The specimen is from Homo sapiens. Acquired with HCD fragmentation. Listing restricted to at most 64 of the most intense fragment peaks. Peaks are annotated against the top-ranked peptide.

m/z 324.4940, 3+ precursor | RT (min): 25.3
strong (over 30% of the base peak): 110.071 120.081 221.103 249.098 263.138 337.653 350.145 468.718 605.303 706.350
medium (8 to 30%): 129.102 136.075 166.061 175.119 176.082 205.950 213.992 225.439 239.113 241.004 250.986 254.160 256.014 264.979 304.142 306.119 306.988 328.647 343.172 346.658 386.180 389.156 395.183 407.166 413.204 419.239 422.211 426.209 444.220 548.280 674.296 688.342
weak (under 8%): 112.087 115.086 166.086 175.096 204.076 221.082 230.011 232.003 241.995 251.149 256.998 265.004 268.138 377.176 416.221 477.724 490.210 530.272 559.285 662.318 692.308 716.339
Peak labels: 166.086 y1 | 263.138 y2 | 419.239 y3 | 548.280 y4 | 605.303 y5 | 706.350 y6 | 422.211 y7(2+) | 530.272 y4-H2O | 688.342 y6-H2O | 413.204 y7-H2O(2+) | 249.098 b2-NH3 | 350.145 b3-NH3 | 407.166 b4-NH3 | 692.308 b6-NH3 | 346.658 b6-NH3(2+) | 395.183 b7-NH3(2+) | 221.103 int. HT-H2O | 239.113 int. HT | 254.160 int. RP | 343.172 int. GER | 444.220 int. TGER | 110.071 imm. H | 112.087 imm. R-NH3 | 120.081 imm. F
Best hit: QHTGERPF (99%)
Modifications: none | Molecular formula: C42H62N14O13 | Theoretical neutral mass: 970.4621 Da | Mass error: -2.0 ppm | Intensity explained: 60% | Observed mass: 970.460 Da | Order not fixed by the main ion series: none